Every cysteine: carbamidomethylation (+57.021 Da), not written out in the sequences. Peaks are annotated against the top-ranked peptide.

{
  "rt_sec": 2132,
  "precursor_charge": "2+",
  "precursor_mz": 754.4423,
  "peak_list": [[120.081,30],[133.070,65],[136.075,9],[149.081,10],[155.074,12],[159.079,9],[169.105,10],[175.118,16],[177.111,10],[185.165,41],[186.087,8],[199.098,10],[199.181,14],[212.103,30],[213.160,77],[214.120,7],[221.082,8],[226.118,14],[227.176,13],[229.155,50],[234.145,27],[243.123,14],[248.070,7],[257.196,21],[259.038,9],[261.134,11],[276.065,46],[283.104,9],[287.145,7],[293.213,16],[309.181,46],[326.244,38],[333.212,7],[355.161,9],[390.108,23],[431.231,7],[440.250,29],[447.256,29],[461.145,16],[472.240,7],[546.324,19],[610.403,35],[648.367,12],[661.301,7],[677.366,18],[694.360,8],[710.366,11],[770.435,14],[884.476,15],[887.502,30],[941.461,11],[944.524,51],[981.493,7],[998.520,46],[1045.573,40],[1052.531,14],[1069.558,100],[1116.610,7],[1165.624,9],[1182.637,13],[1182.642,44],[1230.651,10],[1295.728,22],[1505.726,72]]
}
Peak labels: 610.40 y5, 770.44 y6 +C, 884.48 y7 +N, 998.52 y8 +N, 1069.56 y9 +A, 1182.64 y10 +I, 1295.73 y11 +I, 648.37 y11^2, 213.16 b2 +LV, 326.24 b3 +I, 981.49 y8-NH3, 1052.53 y9-NH3, 1165.62 y10-NH3, 185.17 a2
Assignment: LVIIANNCPPLRK (99%)
Modifications: only the fixed ones
Formula: C67H118N20O17S
Monoisotopic mass: 1506.8705 Da
Explained intensity: 33%
Cleavages seen: 7 of 12
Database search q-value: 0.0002
Stretches of unproven order: L1-V2, P9-K13

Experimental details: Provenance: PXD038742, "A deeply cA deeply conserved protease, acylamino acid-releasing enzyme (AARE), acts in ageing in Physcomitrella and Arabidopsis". Conditions of this sample: organism: Physcomitrella patens. The protease here was trypsin. Tandem mass spectra were obtained on Q Exactive.